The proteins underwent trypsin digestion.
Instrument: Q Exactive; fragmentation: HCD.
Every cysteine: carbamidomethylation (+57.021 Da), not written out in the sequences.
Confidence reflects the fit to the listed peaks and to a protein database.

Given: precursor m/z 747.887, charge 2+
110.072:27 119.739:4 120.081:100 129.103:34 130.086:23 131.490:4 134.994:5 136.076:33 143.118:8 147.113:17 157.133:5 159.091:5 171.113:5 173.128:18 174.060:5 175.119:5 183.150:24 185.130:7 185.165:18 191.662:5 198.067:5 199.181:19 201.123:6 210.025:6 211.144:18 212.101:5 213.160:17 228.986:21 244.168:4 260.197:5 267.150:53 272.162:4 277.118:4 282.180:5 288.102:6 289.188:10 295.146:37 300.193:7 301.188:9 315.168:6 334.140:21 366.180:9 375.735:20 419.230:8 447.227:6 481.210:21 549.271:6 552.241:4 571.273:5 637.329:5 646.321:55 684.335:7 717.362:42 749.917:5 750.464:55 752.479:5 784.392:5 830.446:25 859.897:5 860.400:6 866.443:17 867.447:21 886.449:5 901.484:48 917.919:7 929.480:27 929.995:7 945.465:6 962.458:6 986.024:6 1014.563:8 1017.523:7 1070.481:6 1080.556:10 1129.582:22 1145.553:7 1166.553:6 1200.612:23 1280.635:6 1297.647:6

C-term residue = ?
K, that is, lysine.

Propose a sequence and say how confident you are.
FFADIALAPMEAAK (99%)

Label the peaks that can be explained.
120.081 [imm. F]; 646.321 [y6]; 267.150 [a2]; 901.484 [y9]; 717.362 [y7]; 295.146 [b2]; 129.103 [y1-18]; 830.446 [y8]; 130.086 [y1-17]; 1200.612 [y12]; 1129.582 [y11]; 334.140 [FAD internal]; 481.210 [b4]; 147.113 [y1]; 289.188 [y3]; 366.180 [b3]; 1014.563 [y10]; 185.130 [IA internal]; 549.271 [y5]; 201.123 [y2-17]; 447.227 [FADI internal]; 157.133 [IA-28 internal]; 282.180 [LAP internal]; 272.162 [y3-17]

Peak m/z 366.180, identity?
m/z 366.180 = b3; the first 3 residues (FFA), charge 1+.

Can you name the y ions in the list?
y1, y3, y5, y6, y7, y8, y9, y10, y11 and y12.

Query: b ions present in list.
b2, b3 and b4.